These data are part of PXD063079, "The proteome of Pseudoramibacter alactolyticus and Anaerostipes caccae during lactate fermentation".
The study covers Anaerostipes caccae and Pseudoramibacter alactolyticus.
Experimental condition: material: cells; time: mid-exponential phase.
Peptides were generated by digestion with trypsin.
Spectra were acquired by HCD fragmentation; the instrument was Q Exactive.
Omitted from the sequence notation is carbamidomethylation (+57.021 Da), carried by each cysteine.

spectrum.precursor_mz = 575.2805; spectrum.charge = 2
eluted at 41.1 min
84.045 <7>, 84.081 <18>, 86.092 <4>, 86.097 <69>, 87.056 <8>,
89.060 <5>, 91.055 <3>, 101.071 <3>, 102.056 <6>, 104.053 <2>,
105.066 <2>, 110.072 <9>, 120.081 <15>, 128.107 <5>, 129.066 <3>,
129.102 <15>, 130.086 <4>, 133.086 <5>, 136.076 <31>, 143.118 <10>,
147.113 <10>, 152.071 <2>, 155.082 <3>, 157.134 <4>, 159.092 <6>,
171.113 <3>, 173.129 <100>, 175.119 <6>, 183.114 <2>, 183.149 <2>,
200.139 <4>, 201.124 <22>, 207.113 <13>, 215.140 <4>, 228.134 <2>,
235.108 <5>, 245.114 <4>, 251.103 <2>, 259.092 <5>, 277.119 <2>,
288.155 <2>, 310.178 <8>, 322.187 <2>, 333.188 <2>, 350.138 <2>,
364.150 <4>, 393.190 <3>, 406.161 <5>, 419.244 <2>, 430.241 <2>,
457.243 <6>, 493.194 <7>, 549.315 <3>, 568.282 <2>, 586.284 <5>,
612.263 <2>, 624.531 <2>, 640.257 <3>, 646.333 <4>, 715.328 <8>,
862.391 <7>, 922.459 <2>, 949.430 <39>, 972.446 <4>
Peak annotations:
a2: 173.129
imm L/I: 86.097
y7: 949.430
imm Y: 136.076
b2: 201.124
imm K-NH3: 84.081
y1-H2O: 129.102
imm F: 120.081
int(SF-CO): 207.113
y1: 147.113
y2: 310.178
y5: 715.328
imm E-H2O: 84.045
y6: 862.391
int(SFEE): 493.194
imm E: 102.056
y3: 457.243
int(SF): 235.108
y4: 586.284
int(FEE): 406.161
int(EE): 259.092
int(SFE): 364.150
y1-NH3: 130.086
int(FE): 277.119
b2-H2O: 183.114
b3: 288.155
y4-H2O: 568.282
Match: SISFEEFYK - very strong
Mods: none | Precursor error: +6.5 ppm | Matched intensity: 76% | Bonds covered: 7 of 8 | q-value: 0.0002 | Source protein: EDD domain protein, DegV family (ANACAC_00893, B0MBV3) | Position in protein: 32-40 | Organism: Anaerostipes caccae | Neutral mass: 1148.546 Da